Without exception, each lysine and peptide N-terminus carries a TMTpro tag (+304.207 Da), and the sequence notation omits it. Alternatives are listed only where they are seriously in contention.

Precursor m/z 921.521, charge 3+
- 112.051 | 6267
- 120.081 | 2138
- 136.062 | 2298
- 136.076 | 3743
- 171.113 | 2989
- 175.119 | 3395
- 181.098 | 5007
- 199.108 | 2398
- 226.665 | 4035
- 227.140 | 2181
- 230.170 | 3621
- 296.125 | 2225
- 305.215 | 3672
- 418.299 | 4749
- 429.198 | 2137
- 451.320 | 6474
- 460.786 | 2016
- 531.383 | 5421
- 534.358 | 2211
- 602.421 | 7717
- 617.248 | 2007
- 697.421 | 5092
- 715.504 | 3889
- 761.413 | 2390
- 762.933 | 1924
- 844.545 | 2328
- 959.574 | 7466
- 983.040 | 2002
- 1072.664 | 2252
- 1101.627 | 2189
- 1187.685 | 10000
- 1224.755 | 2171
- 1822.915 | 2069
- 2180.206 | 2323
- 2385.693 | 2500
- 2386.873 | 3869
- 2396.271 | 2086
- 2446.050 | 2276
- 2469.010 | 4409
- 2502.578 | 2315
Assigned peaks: 451.320 [y(1)], 761.413 [y(3)], 418.299 [b(1)], 531.383 [b(2)], 602.421 [b(3)], 715.504 [b(4)], 844.545 [b(5)], 959.574 [b(6)], 1072.664 [b(7)], 1187.685 [b(8)], 534.358 [y(2)-CH4SO], 697.421 [y(3)-CH4SO], 1101.627 [y(6)-CH4SO], 171.113 [internal PT-CO], 181.098 [internal PT-H2O], 199.108 [internal PT], 429.198 [internal AIED], 136.076 [Imm-Y], 305.215 [cleaved tag]
Rank 1: LLAIEDIDPTLVYIQYM[Oxidation]K
Estimated confidence: 98%
Mods: oxidation on M17; Theoretical neutral mass: 2761.5473 Da; Backbone bonds with an ion: 10 of 17; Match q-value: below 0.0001; From protein: Cleavage stimulation factor subunit 3 (CSTF3, Q12996); Protein positions: 366-383; Order not fixed by the main ion series: P9-Q15, Y16-M17

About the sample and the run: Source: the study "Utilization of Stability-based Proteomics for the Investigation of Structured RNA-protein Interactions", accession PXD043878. Organism: Homo sapiens. Experimental condition: strain: LNCaP; material: nuclear lysate. Proteolytic enzyme: trypsin. MS2 spectra: HCD, acquired on Orbitrap Exploris 480.